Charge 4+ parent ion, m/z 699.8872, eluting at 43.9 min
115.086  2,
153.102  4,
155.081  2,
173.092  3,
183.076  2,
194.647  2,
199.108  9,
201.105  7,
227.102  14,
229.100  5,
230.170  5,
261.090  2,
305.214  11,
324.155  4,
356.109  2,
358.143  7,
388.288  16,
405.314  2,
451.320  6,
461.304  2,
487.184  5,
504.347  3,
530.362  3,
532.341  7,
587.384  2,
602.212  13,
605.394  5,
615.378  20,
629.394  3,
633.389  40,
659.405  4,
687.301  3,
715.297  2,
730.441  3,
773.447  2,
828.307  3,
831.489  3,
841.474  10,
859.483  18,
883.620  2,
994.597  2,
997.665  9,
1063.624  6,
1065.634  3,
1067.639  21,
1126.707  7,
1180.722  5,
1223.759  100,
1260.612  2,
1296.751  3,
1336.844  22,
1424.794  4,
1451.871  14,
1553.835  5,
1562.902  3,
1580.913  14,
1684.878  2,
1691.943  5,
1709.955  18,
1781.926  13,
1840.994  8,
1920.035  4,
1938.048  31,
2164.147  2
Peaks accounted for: y1 +K[+304.2071] = 451.32 | y2 +K[+304.2071] = 883.62 | y3 +N = 997.67 | y4 +E = 1126.71 | y5 +P = 1223.76 | y6 +L = 1336.84 | y7 +D = 1451.87 | y8 +E = 1580.91 | y9 +E = 1709.96 | y10 +M = 1840.99 | y11 +P = 1938.05 | y13 +PE = 2164.15 | b3 +EAK[+304.2071] = 633.39 | b4 +P = 730.44 | b5 +E = 859.48 | y8-H2O = 1562.90 | y9-H2O = 1691.94 | y11-H2O = 1920.04 | b2-H2O = 183.08 | b3-H2O = 615.38 | b5-H2O = 841.47 | a2 = 173.09 | a3 = 605.39 | a5 = 831.49 | int. PE-CO = 199.11 | int. PM-CO = 201.11 | int. PE = 227.10 | int. PM = 229.10 | int. ME = 261.09 | int. PEP = 324.16 | int. EPM = 358.14 | int. EPME = 487.18 | int. AK[+304.2071] = 504.35 | int. K[+304.2071]P = 530.36 | int. PMEED = 602.21 | int. K[+304.2071]PE = 659.41 | int. PMEEDL = 715.30 | int. PENK[+304.2071] = 773.45 | tag ion = 305.21
Peptide matches: {"EAK[+304.2071]PEPMEEDLPENK[+304.2071]K[+304.2071]": "99%"}
Elemental formula: C104[13C]21H205N23[15N]6O39S
Calculated monoisotopic mass: 2795.5197 Da
Matched intensity: 79%
Cleavages seen: 13 of 15
Species: Rattus norvegicus
Observed mass: 2795.520 Da
Order taken from the database: E1-K3

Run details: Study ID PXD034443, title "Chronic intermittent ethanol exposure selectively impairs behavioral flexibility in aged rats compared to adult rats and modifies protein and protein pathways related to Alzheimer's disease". The sample was prepared from Rattus norvegicus. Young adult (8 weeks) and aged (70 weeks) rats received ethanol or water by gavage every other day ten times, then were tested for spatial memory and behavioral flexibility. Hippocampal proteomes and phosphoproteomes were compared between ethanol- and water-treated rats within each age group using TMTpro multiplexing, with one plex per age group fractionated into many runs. Recorded for this sample: material: hippocampus; time: young adult (8 weeks old at start); tmt mix: ethanol gavage and water gavage rats; fraction: 14. Peptides were produced with trypsin as the protease. Analysis was carried out on Q Exactive HF.